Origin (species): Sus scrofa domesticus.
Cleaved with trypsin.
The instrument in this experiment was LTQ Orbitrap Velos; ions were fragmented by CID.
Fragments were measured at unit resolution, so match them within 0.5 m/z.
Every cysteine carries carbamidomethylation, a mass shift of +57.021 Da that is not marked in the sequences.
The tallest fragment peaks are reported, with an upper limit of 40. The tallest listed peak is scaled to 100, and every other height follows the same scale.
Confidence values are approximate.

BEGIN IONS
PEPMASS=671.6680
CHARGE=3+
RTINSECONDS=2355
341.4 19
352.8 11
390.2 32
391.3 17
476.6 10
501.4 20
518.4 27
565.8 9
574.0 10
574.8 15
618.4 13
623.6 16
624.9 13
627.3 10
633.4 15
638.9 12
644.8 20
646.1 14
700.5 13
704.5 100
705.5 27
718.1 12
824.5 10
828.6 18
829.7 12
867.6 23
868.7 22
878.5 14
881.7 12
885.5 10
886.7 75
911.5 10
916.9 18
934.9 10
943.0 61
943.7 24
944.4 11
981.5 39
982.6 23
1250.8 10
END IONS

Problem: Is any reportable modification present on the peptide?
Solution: Yes, record oxidation on M9.

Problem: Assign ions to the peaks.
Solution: {"y3+": 390.2, "y4+": 518.4, "y5+": 704.5, "y5++": 352.8, "y7+": 981.5, "y14++": 886.7, "y15++": 943.0, "b3+": 341.4, "b7+": 828.6, "b8+": 885.5, "b10++": 574.0, "y4-NH3+": 501.4, "y6+ or b8-H2O+": 867.6, "y5+ isotope": 705.5, "b7+ isotope": 829.7, "y7+ isotope": 982.6}

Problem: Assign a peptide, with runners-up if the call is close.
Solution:
1) KIVKETEGM[+15.9949]NYWQGWK, probability 0.99

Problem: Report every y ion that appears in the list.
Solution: y3, y4, y5, y7, y14 and y15.

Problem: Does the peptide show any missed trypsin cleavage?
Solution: 2 missed, following K1 and K4.